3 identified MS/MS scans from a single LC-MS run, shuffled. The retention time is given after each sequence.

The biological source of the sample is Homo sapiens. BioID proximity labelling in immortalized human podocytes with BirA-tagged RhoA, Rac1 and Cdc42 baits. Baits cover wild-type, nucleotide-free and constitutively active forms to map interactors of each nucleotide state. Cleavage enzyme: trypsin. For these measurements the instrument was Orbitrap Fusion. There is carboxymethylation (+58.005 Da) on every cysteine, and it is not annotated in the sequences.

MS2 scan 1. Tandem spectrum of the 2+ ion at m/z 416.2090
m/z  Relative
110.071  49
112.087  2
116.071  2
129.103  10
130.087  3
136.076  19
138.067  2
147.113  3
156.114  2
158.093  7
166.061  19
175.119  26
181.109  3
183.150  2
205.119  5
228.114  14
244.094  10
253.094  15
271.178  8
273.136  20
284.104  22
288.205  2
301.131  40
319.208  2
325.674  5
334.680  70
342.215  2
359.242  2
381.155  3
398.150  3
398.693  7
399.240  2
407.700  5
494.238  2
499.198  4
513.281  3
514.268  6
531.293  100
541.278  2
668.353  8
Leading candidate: YHDGALR [0.99]
Fragment matches:
y1	175.119
y2	288.205
y3	359.242
y5	531.293
y6	668.353
y6++	334.680
b2	301.131
y1-NH3	158.093
y2-NH3	271.178
y3-NH3	342.215
y4-NH3	399.240
y5-H2O	513.281
y5-NH3	514.268
y6-H2O++	325.674
b3-H2O	398.150
a2	273.136
p-NH3++	407.700
internal DGA	244.094
internal HD	253.094
internal HDGA	381.155
immonium H	110.071
immonium R-NH3	112.087
immonium Y	136.076
Elution time: 43.2 minutes

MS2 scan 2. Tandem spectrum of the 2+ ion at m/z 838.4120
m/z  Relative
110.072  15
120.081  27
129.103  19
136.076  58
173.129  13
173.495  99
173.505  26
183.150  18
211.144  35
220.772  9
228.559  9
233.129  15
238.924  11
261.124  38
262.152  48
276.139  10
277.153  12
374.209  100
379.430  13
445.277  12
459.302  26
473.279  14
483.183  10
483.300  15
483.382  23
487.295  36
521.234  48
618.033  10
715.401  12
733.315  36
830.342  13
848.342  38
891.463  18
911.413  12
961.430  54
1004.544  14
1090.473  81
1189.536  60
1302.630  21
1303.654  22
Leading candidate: LPYLVELS[Formyl]PDGSDSR [0.90]
Fragment matches:
y2	262.152
y5	521.234
y7	733.315
y8	848.342
y9	961.430
y10	1090.473
y11	1189.536
y12	1302.630
b2	211.144
b3	374.209
b4	487.295
b6	715.401
y8-H2O	830.342
a2	183.150
a4	459.302
internal PY-CO	233.129
internal PY	261.124
internal PYLV	473.279
immonium Y	136.076
Elution time: 123.2 minutes

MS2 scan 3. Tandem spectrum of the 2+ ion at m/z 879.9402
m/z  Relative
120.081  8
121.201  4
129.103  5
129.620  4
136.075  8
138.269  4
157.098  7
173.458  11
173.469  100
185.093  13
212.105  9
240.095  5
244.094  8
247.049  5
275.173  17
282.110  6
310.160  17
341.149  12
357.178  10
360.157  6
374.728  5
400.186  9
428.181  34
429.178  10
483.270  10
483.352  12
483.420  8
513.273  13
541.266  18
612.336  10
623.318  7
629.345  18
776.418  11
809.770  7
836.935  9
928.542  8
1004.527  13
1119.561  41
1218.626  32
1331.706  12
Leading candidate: SPNELVDDLFK[Biotin]GAK [0.90]
Fragment matches:
y3	275.173
y4	629.345
y5	776.418
y7	1004.527
y8	1119.561
y9	1218.626
y10	1331.706
b2	185.093
b4	428.181
b5	541.266
y1-H2O	129.103
b3-NH3	282.110
a2	157.098
a4	400.186
a5	513.273
internal PN	212.105
internal NE	244.094
internal PNE	341.149
internal NEL	357.178
immonium F	120.081
Elution time: 137.2 minutes